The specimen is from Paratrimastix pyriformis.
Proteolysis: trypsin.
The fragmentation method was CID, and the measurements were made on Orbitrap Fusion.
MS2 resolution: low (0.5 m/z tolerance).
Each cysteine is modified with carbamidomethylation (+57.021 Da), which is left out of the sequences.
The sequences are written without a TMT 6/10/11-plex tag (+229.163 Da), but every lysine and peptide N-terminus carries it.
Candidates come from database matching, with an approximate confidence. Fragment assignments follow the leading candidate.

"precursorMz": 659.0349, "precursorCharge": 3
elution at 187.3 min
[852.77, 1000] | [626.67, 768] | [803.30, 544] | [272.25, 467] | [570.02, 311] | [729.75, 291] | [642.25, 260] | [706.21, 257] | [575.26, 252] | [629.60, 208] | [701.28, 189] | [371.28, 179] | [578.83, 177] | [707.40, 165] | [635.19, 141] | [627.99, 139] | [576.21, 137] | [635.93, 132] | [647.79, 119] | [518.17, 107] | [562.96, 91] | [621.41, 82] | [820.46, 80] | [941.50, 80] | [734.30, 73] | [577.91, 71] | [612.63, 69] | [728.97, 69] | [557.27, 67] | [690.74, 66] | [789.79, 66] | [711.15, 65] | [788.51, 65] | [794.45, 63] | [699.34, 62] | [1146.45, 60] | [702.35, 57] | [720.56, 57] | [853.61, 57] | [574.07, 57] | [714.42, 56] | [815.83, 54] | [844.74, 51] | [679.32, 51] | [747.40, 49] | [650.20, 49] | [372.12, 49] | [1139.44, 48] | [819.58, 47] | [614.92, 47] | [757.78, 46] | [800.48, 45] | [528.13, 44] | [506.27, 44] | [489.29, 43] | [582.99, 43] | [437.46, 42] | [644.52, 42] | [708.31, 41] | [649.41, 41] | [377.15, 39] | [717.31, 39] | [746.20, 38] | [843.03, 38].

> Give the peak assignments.
272.25: y2; 371.28: y3; 518.17: y4; 575.26: y5; 706.21: y6; 819.58: y7; 788.51: y14²⁺; 699.34: b5; 941.50: b7; 578.83: b9²⁺; 635.19: b10²⁺; 701.28: b11²⁺; 803.30: b13²⁺; 852.77: b14²⁺; 557.27: y5-H2O; 570.02: b9-H2O²⁺; 626.67: b10-H2O²⁺; 729.75: b12²⁺ or y13-H2O²⁺

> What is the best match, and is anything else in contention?
AVVEAIENTIMGFVPR (99%)

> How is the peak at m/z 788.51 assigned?
Ion: y14²⁺. m/z: 788.51. Corresponds to the last 14 residues (VEAIENTIMGFVPR), charge 2+.

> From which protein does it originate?
Uncharacterized protein (PAPYR_6547, A0ABQ8UF06), residues 784 to 799.